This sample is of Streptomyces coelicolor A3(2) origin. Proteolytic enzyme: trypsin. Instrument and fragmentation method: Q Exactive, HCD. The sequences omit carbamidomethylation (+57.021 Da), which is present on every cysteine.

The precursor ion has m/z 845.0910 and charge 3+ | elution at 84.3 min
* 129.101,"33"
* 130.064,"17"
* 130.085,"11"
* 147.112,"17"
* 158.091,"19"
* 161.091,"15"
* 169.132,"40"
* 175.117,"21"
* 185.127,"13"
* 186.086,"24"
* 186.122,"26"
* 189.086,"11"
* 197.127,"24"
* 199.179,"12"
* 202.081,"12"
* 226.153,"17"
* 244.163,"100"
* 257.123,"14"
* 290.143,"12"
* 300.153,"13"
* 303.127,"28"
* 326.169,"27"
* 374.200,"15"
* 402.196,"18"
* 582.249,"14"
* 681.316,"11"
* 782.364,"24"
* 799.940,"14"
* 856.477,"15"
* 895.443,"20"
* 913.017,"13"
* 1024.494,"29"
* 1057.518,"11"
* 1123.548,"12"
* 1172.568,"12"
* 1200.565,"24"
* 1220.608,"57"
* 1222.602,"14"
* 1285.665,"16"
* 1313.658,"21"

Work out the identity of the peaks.
158.091 a2; 175.117 y1; 186.086 b2; 257.123 b3; 290.143 y2; 326.169 int. PVE; 582.249 y4; 681.316 y5; 782.364 y6; 895.443 y7; 1024.494 y8; 1123.548 y9; 1172.568 a11; 1200.565 b11; 1220.608 y10; 1285.665 a12; 1313.658 b12

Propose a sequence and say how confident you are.
NAATESQRGWVIPVEITVYEDR [0.99]

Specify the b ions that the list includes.
b2, b3, b11 and b12.

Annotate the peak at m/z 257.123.
m/z 257.123 corresponds to b3, i.e. the first 3 residues (NAA), charge 1+.

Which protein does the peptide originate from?
Large ribosomal subunit protein uL11 (rplK, P0A463), residues 46 to 67.

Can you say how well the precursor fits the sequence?
Theory gives m/z 845.0942; the error is then -3.8 ppm.